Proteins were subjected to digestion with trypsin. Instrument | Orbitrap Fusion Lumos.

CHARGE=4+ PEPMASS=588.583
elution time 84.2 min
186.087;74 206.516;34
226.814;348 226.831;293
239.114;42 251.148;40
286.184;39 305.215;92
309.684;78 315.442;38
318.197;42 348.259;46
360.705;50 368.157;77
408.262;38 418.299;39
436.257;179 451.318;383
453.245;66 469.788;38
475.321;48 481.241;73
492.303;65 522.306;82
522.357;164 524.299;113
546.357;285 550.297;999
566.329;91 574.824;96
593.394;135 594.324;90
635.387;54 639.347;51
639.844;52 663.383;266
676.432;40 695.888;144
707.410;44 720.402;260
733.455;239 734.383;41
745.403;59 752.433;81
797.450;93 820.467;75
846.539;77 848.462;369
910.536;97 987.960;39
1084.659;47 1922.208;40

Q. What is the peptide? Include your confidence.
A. [+304.2071]-MNIGQILETHLGM[+15.9949]AAK[+304.2071] (confidence 99%)

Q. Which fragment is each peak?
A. [(186.087, "internal-GQ"), (239.114, "internal-TH"), (251.148, "internal-HL"), (305.215, "intact tag"), (368.157, "internal-ETH"), (408.262, "a1"), (436.257, "b1"), (451.318, "y1"), (481.241, "internal-LETH"), (492.303, "y7-CH4SO^2"), (522.306, "a2"), (522.357, "y2"), (524.299, "y7^2"), (550.297, "b2"), (574.824, "y8^2"), (593.394, "y3"), (635.387, "a3"), (639.347, "y9^2"), (639.844, "y9^2 isotope"), (663.383, "b3"), (676.432, "y4-CH4SO"), (695.888, "y10^2"), (720.402, "b4"), (733.455, "y5-CH4SO"), (752.433, "y11^2"), (797.450, "y5"), (820.467, "a5"), (846.539, "y6-CH4SO"), (848.462, "b5"), (910.536, "y6")]

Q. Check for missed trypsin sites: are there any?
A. No, none.